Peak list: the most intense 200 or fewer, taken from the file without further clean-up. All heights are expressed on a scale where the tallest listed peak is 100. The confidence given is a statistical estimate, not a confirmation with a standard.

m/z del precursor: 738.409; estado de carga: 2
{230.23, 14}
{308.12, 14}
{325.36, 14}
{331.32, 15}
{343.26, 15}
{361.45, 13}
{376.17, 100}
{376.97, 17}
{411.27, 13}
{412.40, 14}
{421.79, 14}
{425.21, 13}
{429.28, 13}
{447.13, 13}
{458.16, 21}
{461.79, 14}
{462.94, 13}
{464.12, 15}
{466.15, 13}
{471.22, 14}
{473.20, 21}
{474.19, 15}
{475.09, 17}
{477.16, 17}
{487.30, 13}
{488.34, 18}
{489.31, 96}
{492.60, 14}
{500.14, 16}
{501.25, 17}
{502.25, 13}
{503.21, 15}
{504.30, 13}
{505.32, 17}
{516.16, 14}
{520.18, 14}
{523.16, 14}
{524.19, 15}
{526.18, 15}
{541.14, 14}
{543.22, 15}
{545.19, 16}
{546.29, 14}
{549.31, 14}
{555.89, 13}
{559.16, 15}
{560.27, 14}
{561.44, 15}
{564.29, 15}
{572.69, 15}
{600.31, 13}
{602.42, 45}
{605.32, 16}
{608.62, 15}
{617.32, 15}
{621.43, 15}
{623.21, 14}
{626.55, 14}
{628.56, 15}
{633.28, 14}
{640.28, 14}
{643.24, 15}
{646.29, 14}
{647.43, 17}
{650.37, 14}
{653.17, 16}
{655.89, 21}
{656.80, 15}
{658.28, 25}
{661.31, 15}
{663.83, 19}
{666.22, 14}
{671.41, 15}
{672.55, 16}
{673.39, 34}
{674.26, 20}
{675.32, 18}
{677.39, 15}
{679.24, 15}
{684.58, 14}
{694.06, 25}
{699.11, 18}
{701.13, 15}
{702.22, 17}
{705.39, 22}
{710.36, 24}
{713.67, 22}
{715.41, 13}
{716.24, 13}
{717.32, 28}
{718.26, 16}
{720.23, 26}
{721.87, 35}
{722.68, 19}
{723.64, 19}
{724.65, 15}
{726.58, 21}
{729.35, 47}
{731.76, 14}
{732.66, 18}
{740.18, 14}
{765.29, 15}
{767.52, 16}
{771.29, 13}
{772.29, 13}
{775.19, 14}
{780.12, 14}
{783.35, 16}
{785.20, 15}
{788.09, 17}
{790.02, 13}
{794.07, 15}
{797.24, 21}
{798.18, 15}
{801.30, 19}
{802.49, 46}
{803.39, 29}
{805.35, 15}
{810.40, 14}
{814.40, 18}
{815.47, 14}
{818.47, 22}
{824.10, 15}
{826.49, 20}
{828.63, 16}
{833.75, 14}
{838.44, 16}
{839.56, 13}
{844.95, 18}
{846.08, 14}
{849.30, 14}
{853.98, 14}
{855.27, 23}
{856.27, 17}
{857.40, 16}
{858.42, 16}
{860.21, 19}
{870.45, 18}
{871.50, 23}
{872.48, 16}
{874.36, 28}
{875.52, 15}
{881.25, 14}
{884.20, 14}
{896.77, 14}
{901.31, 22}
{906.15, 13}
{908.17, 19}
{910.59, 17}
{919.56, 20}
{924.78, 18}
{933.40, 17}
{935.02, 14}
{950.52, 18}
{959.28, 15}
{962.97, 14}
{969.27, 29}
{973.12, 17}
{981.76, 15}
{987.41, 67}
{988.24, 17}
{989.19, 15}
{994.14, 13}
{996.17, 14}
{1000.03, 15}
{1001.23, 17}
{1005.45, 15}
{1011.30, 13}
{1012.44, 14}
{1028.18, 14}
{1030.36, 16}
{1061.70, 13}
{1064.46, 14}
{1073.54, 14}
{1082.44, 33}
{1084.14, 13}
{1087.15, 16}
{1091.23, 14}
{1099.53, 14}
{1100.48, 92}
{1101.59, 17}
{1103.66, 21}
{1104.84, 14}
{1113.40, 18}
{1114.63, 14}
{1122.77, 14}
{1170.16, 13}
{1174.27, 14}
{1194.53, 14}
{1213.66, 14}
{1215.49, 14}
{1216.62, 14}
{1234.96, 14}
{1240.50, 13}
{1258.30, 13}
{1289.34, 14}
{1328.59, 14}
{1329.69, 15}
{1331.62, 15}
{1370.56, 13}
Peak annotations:
| m/z | ion |
|---|---|
| 376.17 | y1 +K[TMT6plex] |
| 489.31 | y2 +I |
| 602.42 | y3 +L |
| 673.39 | y4 +A |
| 802.49 | y5 +E |
| 1103.66 | y8 +DSV |
| 1216.62 | y9 +L |
| 874.36 | b9 |
| 987.41 | b10 +L |
| 1100.48 | b11 +I |
| 1082.44 | b11-H2O |
| 729.35 | p-H2O++ |
| 875.52 | b9 13C |
| 988.24 | b10 13C |
| 1101.59 | b11 13C |
| 1104.84 | y8 13C |
Matches:
  GDSLDSVEALIK[TMT6plex] [50%]
  GDSLDSVEALLK[TMT6plex] [50%]
Precursor neutral mass: 1474.803 Da

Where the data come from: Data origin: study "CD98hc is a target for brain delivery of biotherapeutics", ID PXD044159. Species sampled: Homo sapiens. The sample was digested using trypsin. The peptide ions were fragmented by CID; the mass spectrometer was Orbitrap Fusion. MS2 resolution: low (0.5 m/z tolerance).